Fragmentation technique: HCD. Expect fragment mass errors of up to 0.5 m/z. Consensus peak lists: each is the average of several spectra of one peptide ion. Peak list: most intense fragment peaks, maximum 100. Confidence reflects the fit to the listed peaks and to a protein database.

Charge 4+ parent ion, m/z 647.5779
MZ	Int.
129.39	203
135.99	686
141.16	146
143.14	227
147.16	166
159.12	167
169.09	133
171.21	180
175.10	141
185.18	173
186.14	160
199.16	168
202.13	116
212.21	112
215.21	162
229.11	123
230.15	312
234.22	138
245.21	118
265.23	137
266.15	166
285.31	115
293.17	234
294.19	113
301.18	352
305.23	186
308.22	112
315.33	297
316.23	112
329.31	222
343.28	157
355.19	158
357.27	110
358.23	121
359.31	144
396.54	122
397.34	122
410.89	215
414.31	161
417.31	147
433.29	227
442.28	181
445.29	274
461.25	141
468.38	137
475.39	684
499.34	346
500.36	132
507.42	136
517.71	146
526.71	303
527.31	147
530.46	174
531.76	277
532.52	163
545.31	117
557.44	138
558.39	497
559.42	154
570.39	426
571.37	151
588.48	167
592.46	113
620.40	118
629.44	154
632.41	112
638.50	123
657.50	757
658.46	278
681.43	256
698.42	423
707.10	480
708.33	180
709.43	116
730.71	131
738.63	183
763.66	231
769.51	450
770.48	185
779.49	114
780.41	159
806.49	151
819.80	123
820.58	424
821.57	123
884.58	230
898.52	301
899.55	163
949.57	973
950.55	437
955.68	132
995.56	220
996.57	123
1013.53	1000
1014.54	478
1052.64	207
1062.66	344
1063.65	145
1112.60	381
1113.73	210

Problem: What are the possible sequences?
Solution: GLHHLVYEILDNAVDEAQAGHASK
Probability: 99%
Not ruled out: none close

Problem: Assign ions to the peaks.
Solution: 147.16 y1 | 234.22 y2 | 305.23 y3 | 442.28 y4 | 499.34 y5 | 570.39 y6 | 698.42 y7 | 769.51 y8 | 898.52 y9 | 1013.53 y10 | 1112.60 y11 | 592.46 y12^2 | 707.10 y14^2 | 763.66 y15^2 | 884.58 y17^2 | 171.21 b2 | 308.22 b3 | 445.29 b4 | 558.39 b5 | 657.50 b6 | 329.31 b6^2 | 410.89 b7^2 | 949.57 b8 | 475.39 b8^2 | 1062.66 b9 | 588.48 b10^2 | 738.63 b13^2 | 681.43 y7-17 | 995.56 y10-18 | 417.31 a4 | 629.44 a6 | 135.99 Imm-Y | 500.36 y5 iso1 | 559.42 b5 iso1 | 571.37 y6 iso1 | 658.46 b6 iso1 | 770.48 y8 iso1 | 899.55 y9 iso1 | 950.55 b8 iso1 | 996.57 y10-18 iso1 | 1014.54 y10 iso1 | 1063.65 b9 iso1 | 1113.73 y11 iso1

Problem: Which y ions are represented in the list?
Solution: y1, y2, y3, y4, y5, y6, y7, y8, y9, y10, y11, y12, y14, y15 and y17.